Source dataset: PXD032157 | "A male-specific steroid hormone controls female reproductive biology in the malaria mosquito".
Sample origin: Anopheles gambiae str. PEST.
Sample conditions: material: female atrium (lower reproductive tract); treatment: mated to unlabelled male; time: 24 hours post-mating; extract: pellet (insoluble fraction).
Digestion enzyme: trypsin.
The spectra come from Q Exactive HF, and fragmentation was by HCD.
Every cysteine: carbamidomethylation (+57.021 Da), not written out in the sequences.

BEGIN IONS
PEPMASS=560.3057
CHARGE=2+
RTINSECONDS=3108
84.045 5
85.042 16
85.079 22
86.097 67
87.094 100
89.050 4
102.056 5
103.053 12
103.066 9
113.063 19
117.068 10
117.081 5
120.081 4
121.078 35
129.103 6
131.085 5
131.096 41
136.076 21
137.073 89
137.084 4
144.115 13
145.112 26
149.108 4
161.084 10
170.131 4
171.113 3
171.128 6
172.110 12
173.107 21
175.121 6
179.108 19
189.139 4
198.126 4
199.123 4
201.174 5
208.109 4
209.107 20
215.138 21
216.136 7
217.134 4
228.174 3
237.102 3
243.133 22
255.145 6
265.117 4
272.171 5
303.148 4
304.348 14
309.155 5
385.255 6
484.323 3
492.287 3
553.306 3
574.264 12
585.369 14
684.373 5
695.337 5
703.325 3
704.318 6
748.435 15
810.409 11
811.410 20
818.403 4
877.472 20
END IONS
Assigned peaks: 175.121 -> y1 | 272.171 -> y2 | 385.255 -> y3 | 484.323 -> y4 | 585.369 -> y5 | 748.435 -> y6 | 877.472 -> y7 | 243.133 -> b2 | 255.145 -> y2-NH3 | 215.138 -> a2 | 84.045 -> immonium E-H2O | 86.097 -> immonium L/I | 102.056 -> immonium E | 136.076 -> immonium Y
Ranking:
1. LEEYTVLPR (prob. 99%)
Precursor mass error: -0.3 ppm
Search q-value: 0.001
Neutral mass: 1118.597 Da